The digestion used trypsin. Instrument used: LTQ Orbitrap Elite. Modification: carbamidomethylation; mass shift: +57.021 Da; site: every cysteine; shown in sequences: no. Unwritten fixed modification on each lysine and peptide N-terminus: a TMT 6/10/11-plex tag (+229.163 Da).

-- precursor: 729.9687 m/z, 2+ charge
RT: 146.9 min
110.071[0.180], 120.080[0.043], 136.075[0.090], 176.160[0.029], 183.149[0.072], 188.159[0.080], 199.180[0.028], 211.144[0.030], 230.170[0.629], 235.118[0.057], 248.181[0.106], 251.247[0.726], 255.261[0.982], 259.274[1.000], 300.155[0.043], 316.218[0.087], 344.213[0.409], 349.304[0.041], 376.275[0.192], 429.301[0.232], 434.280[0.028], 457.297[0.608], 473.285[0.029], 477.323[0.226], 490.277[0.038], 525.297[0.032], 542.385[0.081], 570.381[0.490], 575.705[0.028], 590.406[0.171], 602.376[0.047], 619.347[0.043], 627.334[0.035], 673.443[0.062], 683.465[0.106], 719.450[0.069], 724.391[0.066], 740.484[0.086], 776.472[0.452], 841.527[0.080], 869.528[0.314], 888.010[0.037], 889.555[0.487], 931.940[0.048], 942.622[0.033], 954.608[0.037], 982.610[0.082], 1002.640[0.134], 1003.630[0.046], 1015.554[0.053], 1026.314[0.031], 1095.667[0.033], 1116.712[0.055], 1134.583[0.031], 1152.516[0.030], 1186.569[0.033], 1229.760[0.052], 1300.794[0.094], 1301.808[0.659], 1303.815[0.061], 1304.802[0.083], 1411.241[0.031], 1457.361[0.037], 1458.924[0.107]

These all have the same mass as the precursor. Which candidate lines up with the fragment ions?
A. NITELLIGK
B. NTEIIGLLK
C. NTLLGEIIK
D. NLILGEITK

Answer: D (NLILGEITK).

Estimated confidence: very strong
Labelled peaks: intact tag = 230.170 | int LGE = 300.155 | a1 = 316.218 | b1 = 344.213 | y1 = 376.275 | a2 = 429.301 | b2 = 457.297 | y2 = 477.323 | a3 = 542.385 | b3 = 570.381 | y3 = 590.406 | b4 = 683.465 | y4 = 719.450 | b5 = 740.484 | y5 = 776.472 | b6 = 869.528 | y6 = 889.555 | b7 = 982.610 | y7 = 1002.640 | precursor = 1458.924